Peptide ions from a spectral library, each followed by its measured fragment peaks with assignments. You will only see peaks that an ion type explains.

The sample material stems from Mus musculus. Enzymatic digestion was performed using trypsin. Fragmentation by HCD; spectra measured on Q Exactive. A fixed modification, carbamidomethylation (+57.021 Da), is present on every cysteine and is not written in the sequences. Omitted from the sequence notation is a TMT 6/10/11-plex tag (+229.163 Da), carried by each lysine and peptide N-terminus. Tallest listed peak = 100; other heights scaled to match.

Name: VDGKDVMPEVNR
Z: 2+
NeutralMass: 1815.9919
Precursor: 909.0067
msms:
  - {mz: 230.17, intensity: 100, ann: "tag ion"}
  - {mz: 687.37, intensity: 66, ann: "y10^2"}
  - {mz: 444.27, intensity: 64, ann: "b2"}
  - {mz: 844.44, intensity: 63, ann: "y7"}
  - {mz: 973.57, intensity: 55, ann: "b5"}
  - {mz: 388.23, intensity: 44, ann: "y3"}
  - {mz: 175.12, intensity: 44, ann: "y1"}
  - {mz: 614.33, intensity: 35, ann: "y5"}
  - {mz: 301.24, intensity: 21, ann: "a1"}
  - {mz: 329.24, intensity: 21, ann: "b1"}
  - {mz: 1373.74, intensity: 19, ann: "y10"}
  - {mz: 900.49, intensity: 18, ann: "p-17^2"}
  - {mz: 530.31, intensity: 18, ann: "internal-DGK"}
  - {mz: 227.10, intensity: 16, ann: "internal-PE"}
  - {mz: 272.14, intensity: 15, ann: "y2-17"}
  - {mz: 715.89, intensity: 13, ann: "b9^2 M+1"}
  - {mz: 536.82, intensity: 13, ann: "b6^2"}
  - {mz: 602.34, intensity: 13, ann: "b7^2"}
  - {mz: 597.30, intensity: 12, ann: "y5-17"}
  - {mz: 715.39, intensity: 11, ann: "b9^2"}
  - {mz: 1203.69, intensity: 10, ann: "b7"}
  - {mz: 745.36, intensity: 10, ann: "y6"}
  - {mz: 900.00, intensity: 10, ann: "p-18^2"}
  - {mz: 1072.64, intensity: 10, ann: "b6"}
  - {mz: 858.54, intensity: 8, ann: "b4"}
  - {mz: 959.46, intensity: 8, ann: "y8"}
  - {mz: 289.16, intensity: 7, ann: "y2"}
  - {mz: 326.17, intensity: 7, ann: "internal-PEV"}
Conf.: 99%

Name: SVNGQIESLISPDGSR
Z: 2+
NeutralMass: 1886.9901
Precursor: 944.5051
msms:
  - {mz: 319.17, intensity: 100, ann: "y3"}
  - {mz: 230.17, intensity: 64, ann: "tag ion"}
  - {mz: 317.20, intensity: 38, ann: "b1"}
  - {mz: 175.12, intensity: 32, ann: "y1"}
  - {mz: 715.39, intensity: 28, ann: "b5"}
  - {mz: 530.31, intensity: 16, ann: "b3"}
  - {mz: 289.21, intensity: 15, ann: "a1"}
  - {mz: 416.27, intensity: 14, ann: "b2"}
  - {mz: 158.09, intensity: 12, ann: "y1-17"}
  - {mz: 618.28, intensity: 11, ann: "y6"}
  - {mz: 388.28, intensity: 11, ann: "a2"}
  - {mz: 957.52, intensity: 10, ann: "b7"}
  - {mz: 687.40, intensity: 10, ann: "a5"}
  - {mz: 931.48, intensity: 9, ann: "y9"}
  - {mz: 828.48, intensity: 9, ann: "b6"}
  - {mz: 301.16, intensity: 9, ann: "y3-18"}
  - {mz: 1044.55, intensity: 9, ann: "b8"}
  - {mz: 587.34, intensity: 9, ann: "b4"}
  - {mz: 531.25, intensity: 8, ann: "y5"}
  - {mz: 936.00, intensity: 7, ann: "p-17^2"}
  - {mz: 1157.64, intensity: 7, ann: "b9"}
  - {mz: 213.09, intensity: 6, ann: "internal-PD"}
  - {mz: 514.23, intensity: 6, ann: "y5-17"}
  - {mz: 1270.72, intensity: 6, ann: "b10"}
  - {mz: 302.15, intensity: 5, ann: "y3-17"}
  - {mz: 502.32, intensity: 5, ann: "a3"}
  - {mz: 1026.54, intensity: 5, ann: "b8-18"}
  - {mz: 112.09, intensity: 5, ann: "Imm-R-17"}
  - {mz: 217.08, intensity: 5, ann: "internal-ES"}
  - {mz: 1060.53, intensity: 5, ann: "y10"}
Conf.: 99%

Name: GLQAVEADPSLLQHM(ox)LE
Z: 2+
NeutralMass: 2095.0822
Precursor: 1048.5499
msms:
  - {mz: 1013.55, intensity: 100, ann: "b8"}
  - {mz: 230.17, intensity: 91, ann: "tag ion"}
  - {mz: 110.07, intensity: 62, ann: "Imm-H"}
  - {mz: 599.37, intensity: 56, ann: "b4"}
  - {mz: 698.44, intensity: 40, ann: "b5"}
  - {mz: 528.33, intensity: 40, ann: "b3"}
  - {mz: 827.48, intensity: 25, ann: "b6"}
  - {mz: 287.19, intensity: 24, ann: "b1"}
  - {mz: 400.28, intensity: 24, ann: "b2"}
  - {mz: 898.52, intensity: 21, ann: "b7"}
  - {mz: 481.24, intensity: 17, ann: "y4-64"}
  - {mz: 372.28, intensity: 13, ann: "a2"}
  - {mz: 571.38, intensity: 11, ann: "a4"}
  - {mz: 280.17, intensity: 9, ann: "internal-PSL-18"}
  - {mz: 545.24, intensity: 9, ann: "y4"}
  - {mz: 676.38, intensity: 9, ann: "internal-PSLLQH"}
  - {mz: 670.45, intensity: 9, ann: "a5"}
  - {mz: 500.34, intensity: 8, ann: "a3"}
  - {mz: 379.21, intensity: 7, ann: "internal-LQH"}
  - {mz: 298.18, intensity: 7, ann: "internal-PSL"}
  - {mz: 1019.55, intensity: 6, ann: "y9-64"}
Conf.: 99%